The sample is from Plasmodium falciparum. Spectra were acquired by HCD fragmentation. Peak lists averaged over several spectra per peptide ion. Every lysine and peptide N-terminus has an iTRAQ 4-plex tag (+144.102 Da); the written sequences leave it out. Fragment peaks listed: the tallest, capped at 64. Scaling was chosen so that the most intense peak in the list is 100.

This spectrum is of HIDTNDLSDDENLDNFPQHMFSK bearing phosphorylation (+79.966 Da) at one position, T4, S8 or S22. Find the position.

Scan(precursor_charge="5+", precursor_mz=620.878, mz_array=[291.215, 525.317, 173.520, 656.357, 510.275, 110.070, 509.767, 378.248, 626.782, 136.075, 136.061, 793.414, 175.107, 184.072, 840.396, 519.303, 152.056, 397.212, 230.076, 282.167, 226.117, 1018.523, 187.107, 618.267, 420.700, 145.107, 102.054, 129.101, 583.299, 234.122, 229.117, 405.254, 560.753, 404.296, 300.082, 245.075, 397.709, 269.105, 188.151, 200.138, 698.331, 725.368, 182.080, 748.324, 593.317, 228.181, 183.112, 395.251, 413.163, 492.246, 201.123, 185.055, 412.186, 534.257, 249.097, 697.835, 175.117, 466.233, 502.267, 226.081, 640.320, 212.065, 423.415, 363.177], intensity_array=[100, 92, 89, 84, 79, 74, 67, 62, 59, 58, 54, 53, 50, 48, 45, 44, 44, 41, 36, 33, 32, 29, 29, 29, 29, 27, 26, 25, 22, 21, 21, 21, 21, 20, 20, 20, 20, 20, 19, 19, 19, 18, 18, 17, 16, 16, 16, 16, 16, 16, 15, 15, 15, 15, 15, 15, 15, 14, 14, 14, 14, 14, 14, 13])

It is S8, and not T4, that fits b6^2 at 420.700, b5 at 725.368 and b6 at 840.396. It is S8, and not S22, that fits y7^2 at 509.767, y3 at 525.317 and y4 at 656.357. Position of the modification: S8. Written out: HIDTNDLS[Phospho]DDENLDNFPQHMFSK.

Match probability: 99%
Peak identities: y1 +K at 291.215 | y2 +S at 378.248 | y3 +F at 525.317 | y4 +M at 656.357 | y5 +H at 793.414 | y5^2 at 397.212 | y7 +PQ at 1018.523 | y7^2 at 509.767 | y8^2 +F at 583.299 | y9^2 +N at 640.320 | y10^2 +D at 697.835 | b1 +H at 282.167 | b2 +I at 395.251 | b3 +D at 510.275 | b5 +TN at 725.368 | b6 +D at 840.396 | b6^2 at 420.700 | b8^2 +LS[Phospho] at 560.753 | b9^2 +D at 618.267 | b4-H2O at 593.317 | b6-NH3^2 at 412.186 | b10-H3PO4^2 at 626.782 | b12-H3PO4^2 at 748.324 | int(ID-CO) at 201.123 | int(PQ) at 226.117 | int(ID) at 229.117 | int(ND) at 230.076 | int(DE) at 245.075 | int(HM) at 269.105 | int(PQH) at 363.177 | imm. E at 102.054 | imm. H at 110.070 | intact tag at 145.107 | y5^2 isotope at 397.709 | y10^2 isotope at 698.331